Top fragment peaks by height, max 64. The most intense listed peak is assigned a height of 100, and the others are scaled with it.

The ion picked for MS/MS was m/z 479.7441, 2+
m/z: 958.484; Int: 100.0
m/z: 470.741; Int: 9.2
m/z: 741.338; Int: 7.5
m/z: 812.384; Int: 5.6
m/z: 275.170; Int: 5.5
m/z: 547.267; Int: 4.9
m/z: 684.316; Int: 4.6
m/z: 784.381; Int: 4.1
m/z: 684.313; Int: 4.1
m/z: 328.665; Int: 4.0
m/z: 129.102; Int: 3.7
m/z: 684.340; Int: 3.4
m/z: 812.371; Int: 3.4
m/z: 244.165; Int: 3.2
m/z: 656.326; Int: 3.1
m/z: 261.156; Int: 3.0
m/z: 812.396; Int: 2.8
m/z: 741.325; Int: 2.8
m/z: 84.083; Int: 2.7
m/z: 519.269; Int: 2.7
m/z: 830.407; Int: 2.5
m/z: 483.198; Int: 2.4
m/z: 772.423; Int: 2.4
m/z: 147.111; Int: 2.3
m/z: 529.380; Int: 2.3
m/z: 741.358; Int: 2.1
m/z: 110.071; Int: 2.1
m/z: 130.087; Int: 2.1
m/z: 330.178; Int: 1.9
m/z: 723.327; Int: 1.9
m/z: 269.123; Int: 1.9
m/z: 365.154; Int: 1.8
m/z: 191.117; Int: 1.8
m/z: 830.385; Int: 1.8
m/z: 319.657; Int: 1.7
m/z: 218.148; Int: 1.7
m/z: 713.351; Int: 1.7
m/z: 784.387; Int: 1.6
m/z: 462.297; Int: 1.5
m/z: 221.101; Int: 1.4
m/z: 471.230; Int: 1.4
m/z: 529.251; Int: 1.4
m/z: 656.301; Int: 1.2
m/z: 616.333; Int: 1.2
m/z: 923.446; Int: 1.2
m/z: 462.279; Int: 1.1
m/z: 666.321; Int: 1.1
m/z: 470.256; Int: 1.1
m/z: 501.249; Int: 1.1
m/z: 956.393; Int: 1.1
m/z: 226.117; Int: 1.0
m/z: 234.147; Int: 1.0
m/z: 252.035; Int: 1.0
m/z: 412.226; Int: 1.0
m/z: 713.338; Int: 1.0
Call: [+57.0215]-ERGFHGAK
Certainty: low, 60%
Runners-up: E[+57.0215]RGFHGAK (very low, 15%)
Positional isomers that this scan does not fully resolve.
Ions assigned under the best match: imm. H = 110.071, y1-H2O = 129.102, y1-NH3 = 130.087, y1 = 147.111, y2 = 218.148, y3 = 275.170, y4 = 412.226, precursor-H2O++ = 470.741, precursor-NH3++ = 471.230, b4-H2O = 529.251, b4 = 547.267, a5 = 656.326, b5 = 684.316, a6 = 713.338, b6-H2O = 723.327, b6 = 741.338, y7 = 772.423, a7 = 784.381, b7 = 812.384, precursor = 958.484

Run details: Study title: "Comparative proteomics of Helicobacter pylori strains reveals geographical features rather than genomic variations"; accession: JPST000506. The study profiles the whole proteomes of 7 Helicobacter pylori strains by LC-MS/MS. It searches the data against a non-redundant tryptic peptide database built from 52 sequenced H. pylori genomes, so that strains without a sequenced genome can also be analysed. Strains are clustered by proteome profile and compared with genome-based clustering, and phosphorylation sites are identified. The sample: organism: Helicobacter pylori. Cleavage enzyme: trypsin.